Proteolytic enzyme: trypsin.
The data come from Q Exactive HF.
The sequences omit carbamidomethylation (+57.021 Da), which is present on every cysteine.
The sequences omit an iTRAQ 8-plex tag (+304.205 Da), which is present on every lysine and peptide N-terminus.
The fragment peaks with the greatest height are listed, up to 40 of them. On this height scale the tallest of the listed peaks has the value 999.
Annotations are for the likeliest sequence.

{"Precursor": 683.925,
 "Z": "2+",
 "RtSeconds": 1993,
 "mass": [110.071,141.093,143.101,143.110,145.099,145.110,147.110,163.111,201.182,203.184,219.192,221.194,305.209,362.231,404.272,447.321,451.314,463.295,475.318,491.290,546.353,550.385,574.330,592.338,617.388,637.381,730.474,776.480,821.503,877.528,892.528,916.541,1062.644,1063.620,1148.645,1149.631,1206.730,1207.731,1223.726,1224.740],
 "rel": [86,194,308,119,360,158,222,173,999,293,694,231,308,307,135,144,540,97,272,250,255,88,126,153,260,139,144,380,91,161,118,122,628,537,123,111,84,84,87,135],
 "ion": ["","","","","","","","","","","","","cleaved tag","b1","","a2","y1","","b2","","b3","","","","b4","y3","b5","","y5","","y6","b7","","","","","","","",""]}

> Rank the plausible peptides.
GIAALGEK (confidence 0.99)

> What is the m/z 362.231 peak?
At m/z 362.231 the ion is b1, which denotes the first residue (G), charge 1+.